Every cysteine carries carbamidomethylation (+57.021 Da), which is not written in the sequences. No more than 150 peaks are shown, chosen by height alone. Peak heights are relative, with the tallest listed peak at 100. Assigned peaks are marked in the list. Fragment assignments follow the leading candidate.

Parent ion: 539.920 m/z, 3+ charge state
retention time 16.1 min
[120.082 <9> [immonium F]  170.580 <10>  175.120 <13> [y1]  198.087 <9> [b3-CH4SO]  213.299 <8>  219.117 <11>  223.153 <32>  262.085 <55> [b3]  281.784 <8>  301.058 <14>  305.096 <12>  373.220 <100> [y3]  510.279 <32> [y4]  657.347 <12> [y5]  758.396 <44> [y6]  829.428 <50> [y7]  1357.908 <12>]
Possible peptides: {"GGM[Oxidation]VADNQATFHPTR": 0.99}
Modified residues: oxidation on M3; Explained intensity: 75%; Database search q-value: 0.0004

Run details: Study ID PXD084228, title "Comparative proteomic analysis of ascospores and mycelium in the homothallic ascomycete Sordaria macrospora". This sample is of Sordaria macrospora origin. Sample conditions: genotype: wild type; medium: SWG medium. Protease for the digest: trypsin. How were the spectra acquired? On Q Exactive HF, using HCD.